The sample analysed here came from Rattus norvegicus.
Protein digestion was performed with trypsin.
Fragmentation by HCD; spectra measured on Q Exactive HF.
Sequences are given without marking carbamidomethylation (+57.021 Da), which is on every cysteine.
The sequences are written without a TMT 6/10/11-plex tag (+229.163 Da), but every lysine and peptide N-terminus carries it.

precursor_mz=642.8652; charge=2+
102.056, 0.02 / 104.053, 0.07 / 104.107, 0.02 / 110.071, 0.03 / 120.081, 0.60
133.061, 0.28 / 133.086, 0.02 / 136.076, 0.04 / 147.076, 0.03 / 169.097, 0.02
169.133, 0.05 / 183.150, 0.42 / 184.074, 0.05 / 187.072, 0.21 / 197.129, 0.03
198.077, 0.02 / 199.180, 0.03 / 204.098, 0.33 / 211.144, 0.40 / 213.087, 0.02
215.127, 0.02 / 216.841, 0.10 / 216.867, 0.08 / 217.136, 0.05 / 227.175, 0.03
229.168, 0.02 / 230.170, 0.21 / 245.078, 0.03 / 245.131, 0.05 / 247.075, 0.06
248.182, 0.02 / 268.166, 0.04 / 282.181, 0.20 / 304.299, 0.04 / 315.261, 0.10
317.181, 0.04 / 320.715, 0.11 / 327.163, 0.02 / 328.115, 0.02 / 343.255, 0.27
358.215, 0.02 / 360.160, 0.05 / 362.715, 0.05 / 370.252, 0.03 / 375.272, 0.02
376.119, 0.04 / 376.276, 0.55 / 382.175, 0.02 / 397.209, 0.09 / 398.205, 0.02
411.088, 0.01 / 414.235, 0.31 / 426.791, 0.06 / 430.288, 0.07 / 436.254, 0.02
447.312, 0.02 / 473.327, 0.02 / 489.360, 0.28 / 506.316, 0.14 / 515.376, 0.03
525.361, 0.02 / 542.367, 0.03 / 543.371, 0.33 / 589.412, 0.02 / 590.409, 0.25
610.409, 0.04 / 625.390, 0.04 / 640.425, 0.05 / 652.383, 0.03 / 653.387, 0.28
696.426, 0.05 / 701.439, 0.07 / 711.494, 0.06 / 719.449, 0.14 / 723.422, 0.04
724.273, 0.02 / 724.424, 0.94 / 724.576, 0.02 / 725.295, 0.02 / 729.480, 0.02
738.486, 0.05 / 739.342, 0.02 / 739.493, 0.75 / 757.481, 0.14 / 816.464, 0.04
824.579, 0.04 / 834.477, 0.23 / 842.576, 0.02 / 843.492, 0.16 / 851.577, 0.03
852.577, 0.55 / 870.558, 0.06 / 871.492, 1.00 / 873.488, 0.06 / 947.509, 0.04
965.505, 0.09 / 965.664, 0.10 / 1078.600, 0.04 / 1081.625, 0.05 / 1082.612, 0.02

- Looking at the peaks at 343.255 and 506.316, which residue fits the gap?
  The interval measures 163.061 and matches tyrosine (Y), residue mass 163.063.

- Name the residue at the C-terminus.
  N, that is, asparagine.

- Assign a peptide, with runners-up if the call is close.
  IYFAFPLAN
Conf.: very strong
Competing matches: none in contention

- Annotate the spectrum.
  - imm. F, 120.081
- y(1)+, 133.061
- imm. Y, 136.076
- y(2)-NH3+, 187.072
- y(2)+, 204.098
- intact tag, 230.170
- int PLA, 282.181
- a(1)+, 315.261
- y(3)+, 317.181
- b(1)+, 343.255
- int FPL, 358.215
- int YFA, 382.175
- y(4)-NH3+, 397.209
- y(4)+, 414.235
- b(2)+, 506.316
- a(3)+, 625.390
- b(3)+, 653.387
- a(4)+, 696.426
- b(4)+, 724.424
- a(5)+, 843.492
- b(5)+, 871.492
- b(7)+, 1081.625

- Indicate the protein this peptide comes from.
  GPI inositol-deacylase (Pgap1, Q765A7), residues 368 to 376.

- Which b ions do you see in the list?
  b1, b2, b3, b4, b5 and b7.

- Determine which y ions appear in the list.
  y1, y2, y3 and y4.

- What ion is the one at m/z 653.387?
  The annotation at m/z 653.387 is b(3)+, which stands for the first 3 residues (IYF), charge 1+.